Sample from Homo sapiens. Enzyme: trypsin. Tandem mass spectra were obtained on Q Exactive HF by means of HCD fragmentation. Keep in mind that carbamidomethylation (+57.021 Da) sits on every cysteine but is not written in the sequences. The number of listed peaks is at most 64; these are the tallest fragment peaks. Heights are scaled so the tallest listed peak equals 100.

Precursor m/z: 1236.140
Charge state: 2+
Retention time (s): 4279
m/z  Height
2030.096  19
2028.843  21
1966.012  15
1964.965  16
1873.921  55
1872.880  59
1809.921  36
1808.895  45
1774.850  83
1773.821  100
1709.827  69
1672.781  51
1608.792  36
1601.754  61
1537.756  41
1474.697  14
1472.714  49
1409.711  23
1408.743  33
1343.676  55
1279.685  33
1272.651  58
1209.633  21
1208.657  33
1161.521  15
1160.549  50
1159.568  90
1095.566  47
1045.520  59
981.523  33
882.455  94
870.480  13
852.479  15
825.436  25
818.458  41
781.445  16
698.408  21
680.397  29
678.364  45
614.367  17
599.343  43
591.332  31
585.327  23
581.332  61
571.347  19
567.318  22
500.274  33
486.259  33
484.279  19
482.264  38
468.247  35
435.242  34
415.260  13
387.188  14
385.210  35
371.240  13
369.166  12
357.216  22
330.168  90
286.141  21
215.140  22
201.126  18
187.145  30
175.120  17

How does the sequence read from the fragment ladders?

With a charge of 2+, the precursor at m/z 1236.140 amounts to 2470.265 Da as a neutral molecule.

Take water plus a proton (19.018) as the start and read the y series from the C-terminus:
y1 175.120: +156.102 = R
y3 435.242: +260.122 = possibly L/I + M(+15.99), or P + Y
y? 591.332: +156.090 = possibly R, or G + V
y? 678.364: +87.032 = S
y? 825.436: +147.072 = F
y? 882.455: +57.019 = G
y? 1045.520: +163.065 = Y
y? 1159.568: +114.048 = N
y? 1272.651: +113.083 = L/I
y? 1343.676: +71.025 = A
y? 1472.714: +129.038 = E
y? 1601.754: +129.040 = E
y? 1672.781: +71.027 = A
y? 1773.821: +101.040 = T
From the last y ion to the intact peptide (MH+): 697.45 = residues not identified by this step

b ladder as read from the N-terminus, with a proton (1.007) as the base:
b2 215.140: +214.133 = possibly L/I + T
b3 330.168: +115.028 = D
b5 500.274: +170.106 = possibly A + V, or G + L/I
b6 599.343: +99.069 = V
b7 698.408: +99.065 = V
b9 870.480: +172.072 = possibly A + T

Result: <214.133>D<170.106>VVTAEEALNYGFS<156.090><260.122>R, incomplete where a mass is shown. L stands for leucine or isoleucine, which have the same mass.

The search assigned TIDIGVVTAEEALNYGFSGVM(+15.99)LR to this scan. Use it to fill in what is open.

Gap 214.133 -> TI (214.132)
Gap 170.106 -> IG (170.106)
Gap 156.090 -> GV (156.090)
Gap 260.122 -> M(+15.99)L (260.119)
The peptide's calculated mass is 2470.241 Da.

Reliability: 99%
Peak labels: y(1) (175.120), y(3) (435.242), y(5) (591.332), y(6) (678.364), y(7) (825.436), y(8) (882.455), y(9) (1045.520), y(10) (1159.568), y(11) (1272.651), y(12) (1343.676), y(13) (1472.714), y(14) (1601.754), y(15) (1672.781), y(16) (1773.821), b(2) (215.140), b(3) (330.168), b(5) (500.274), b(6) (599.343), b(7) (698.408), b(9) (870.480), y(3)-CH4SO (371.240), y(6)-CH4SO (614.367), y(8)-CH4SO (818.458), y(10)-CH4SO (1095.566), y(12)-CH4SO (1279.685), b(5)-H2O (482.264), b(6)-H2O (581.332), b(7)-H2O (680.397), b(8)-H2O (781.445), b(9)-H2O (852.479), b(10)-H2O (981.523), b(14)-H2O (1408.743), b(14)-NH3 (1409.711), a(2) (187.145), a(6) (571.347), int. VT (201.126), int. DIG (286.141), int. GVVT (357.216), int. DIGV (385.210)